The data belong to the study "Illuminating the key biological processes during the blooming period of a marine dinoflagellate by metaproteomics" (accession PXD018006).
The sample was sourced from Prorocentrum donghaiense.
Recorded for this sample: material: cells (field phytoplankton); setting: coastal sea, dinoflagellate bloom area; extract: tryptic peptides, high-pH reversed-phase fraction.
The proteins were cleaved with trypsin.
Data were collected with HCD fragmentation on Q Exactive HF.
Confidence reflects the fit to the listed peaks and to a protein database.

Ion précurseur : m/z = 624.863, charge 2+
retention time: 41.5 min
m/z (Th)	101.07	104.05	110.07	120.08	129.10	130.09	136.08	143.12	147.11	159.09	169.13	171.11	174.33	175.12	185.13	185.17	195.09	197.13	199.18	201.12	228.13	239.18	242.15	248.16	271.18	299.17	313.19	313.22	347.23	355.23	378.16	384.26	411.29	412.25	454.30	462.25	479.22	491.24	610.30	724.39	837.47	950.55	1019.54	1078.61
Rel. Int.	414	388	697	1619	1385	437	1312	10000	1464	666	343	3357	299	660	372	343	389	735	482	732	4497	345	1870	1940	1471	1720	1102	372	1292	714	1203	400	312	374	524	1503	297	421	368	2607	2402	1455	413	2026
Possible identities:
  AVGALLVYDVTK, 99%
PTMs: none; Molecular formula: C58H97N13O17; Calculated mass: 1247.7125 Da; Measured neutral mass: 1247.711 Da; Stretches of unproven order: A1-V2, V7-Y8
What each peak is: 129.10 (y1-H2O), 130.09 (y1-NH3), 136.08 (imm(Y)), 143.12 (a2), 147.11 (y1), 171.11 (b2), 185.13 (int AL), 201.12 (int VT), 228.13 (b3), 242.15 (int GAL), 248.16 (y2), 271.18 (a4), 299.17 (b4), 347.23 (y3), 355.23 (int GALL), 378.16 (int VYD), 384.26 (a5), 412.25 (b5), 462.25 (y4), 724.39 (y6), 837.47 (y7), 950.55 (y8), 1078.61 (y10)